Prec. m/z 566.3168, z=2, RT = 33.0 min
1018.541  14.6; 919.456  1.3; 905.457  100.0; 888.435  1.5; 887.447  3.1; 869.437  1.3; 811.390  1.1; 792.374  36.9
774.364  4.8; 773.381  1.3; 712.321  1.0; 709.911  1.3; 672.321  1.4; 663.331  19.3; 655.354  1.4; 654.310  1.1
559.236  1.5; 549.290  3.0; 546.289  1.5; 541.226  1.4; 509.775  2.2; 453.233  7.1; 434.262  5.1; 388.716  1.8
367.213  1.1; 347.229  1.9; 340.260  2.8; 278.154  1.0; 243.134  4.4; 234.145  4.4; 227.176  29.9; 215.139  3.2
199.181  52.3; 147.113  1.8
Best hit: LLLENDSLSK (confidence 99%)
Molecular formula: C49H86N12O18
Theoretical neutral mass: 1130.6183 Da
Mass error: +0.7 ppm
Cleavages seen: 9 of 9
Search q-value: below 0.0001
Protein's organism: Homo sapiens
Neutral mass: 1130.619 Da
Order not fixed by the main ion series: none
Assignments:
* 905.457 = y8
* 199.181 = a2
* 792.374 = y7
* 227.176 = b2
* 663.331 = y6
* 1018.541 = y9
* 453.233 = y8 2+
* 434.262 = y4
* 774.364 = y7-H2O
* 234.145 = y2
* 243.134 = internal-LE
* 215.139 = internal-LE-CO
* 887.447 = y8-H2O
* 549.290 = y5
* 340.260 = b3
* 509.775 = y9 2+
* 347.229 = y3
* 147.113 = y1
* 888.435 = y8-NH3

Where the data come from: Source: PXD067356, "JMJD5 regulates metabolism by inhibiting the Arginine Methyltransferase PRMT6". Species listed for the study: Homo sapiens and Mus musculus. Sample details: genotype: JMJD5 wild type. Enzymatic digestion was performed using trypsin. Run on Orbitrap Fusion Lumos, fragmented with HCD.